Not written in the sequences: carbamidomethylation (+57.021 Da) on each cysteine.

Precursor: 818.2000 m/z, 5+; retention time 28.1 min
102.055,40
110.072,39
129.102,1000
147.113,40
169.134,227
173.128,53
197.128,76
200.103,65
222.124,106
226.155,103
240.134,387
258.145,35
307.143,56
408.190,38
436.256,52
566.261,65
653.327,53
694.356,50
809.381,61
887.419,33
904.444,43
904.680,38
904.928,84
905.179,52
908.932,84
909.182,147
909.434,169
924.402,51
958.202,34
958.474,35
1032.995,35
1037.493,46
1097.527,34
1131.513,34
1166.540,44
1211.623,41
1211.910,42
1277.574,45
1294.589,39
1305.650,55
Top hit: EKPVPKQNENEEENLDKEQTGNLKQELDDKSATCK picked at isotope +1
Est. probability: 85%
Competing matches: none of these - 15%
Mods: only the fixed ones; Formula: C168H277N49O67S; Intensity explained: 57%; Cleavages seen: 13 of 34; Source protein: ATP-dependent RNA helicase DDX24 (DDX24, Q9GZR7); Position in protein: 347-381; Organism: Homo sapiens; Order not fixed by the main ion series: E1-K2, P3-K17, E18-Q19, T20-K24, S31-A32
What each peak is: y1 = 147.113, y2 = 307.143, y3 = 408.190, y5 = 566.261, y6 = 694.356, y7 = 809.381, y8 = 924.402, y9 = 1037.493, y10 = 1166.540, y11 = 1294.589, y16^2 = 904.444, y18^2 = 1032.995, b2 = 258.145, y1-H2O = 129.102, y11-NH3 = 1277.574, b2-H2O = 240.134, b4-H2O = 436.256, a1 = 102.055

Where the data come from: The biological source of the sample is Homo sapiens. The study maps proteome changes in primary human peripheral blood mononuclear cells upon inflammatory stimulation and the counter-regulation by dexamethasone. This dataset holds the nuclear protein fraction of inflammation-stimulated cells from three donors, each split into four parts measured in duplicate. Recorded for this sample: material: peripheral blood mononuclear cells; treatment: inflammatory stimulation; extract: nuclear proteins; method: Q Exactive LC-MS/MS. Proteins were digested with trypsin. For these spectra the fragmentation method was HCD.